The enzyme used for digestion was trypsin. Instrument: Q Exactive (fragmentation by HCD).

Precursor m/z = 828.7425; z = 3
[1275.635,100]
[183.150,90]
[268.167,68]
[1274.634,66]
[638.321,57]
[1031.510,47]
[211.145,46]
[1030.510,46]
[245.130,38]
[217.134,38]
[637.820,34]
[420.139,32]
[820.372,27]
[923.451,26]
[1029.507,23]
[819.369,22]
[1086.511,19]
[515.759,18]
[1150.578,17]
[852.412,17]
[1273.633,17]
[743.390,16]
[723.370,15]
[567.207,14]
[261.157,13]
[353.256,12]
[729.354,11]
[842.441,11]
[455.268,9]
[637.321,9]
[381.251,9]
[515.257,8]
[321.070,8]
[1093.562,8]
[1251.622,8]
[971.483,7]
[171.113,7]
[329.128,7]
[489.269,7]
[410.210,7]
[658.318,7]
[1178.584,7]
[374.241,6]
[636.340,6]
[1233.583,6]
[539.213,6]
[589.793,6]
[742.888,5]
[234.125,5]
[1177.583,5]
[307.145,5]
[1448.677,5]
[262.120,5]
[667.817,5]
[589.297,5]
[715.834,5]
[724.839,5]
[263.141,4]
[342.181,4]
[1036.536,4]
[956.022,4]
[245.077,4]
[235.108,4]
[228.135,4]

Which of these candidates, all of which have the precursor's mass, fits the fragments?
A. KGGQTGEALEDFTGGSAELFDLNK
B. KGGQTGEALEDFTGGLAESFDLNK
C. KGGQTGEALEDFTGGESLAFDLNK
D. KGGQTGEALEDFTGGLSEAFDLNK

Result: B, KGGQTGEALEDFTGGLAESFDLNK. Matched b and y fragment ions: 17 for A, 20 for B, 17 for C and 18 for D.

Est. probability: 99%
Fragment annotation:
  261.16 y_2
  374.24 y_3
  489.27 y_4
  636.34 y_5
  658.32 b_7
  667.82 b_13++
  715.83 b_15-H2O++
  723.37 y_6
  724.84 b_15++
  729.35 b_8
  842.44 b_9
  852.41 y_7
  923.45 y_8
  971.48 b_10
  1036.54 y_9
  1086.51 b_11
  1093.56 y_10
  1150.58 y_11
  1233.58 b_12
  1251.62 y_12
  1448.68 b_15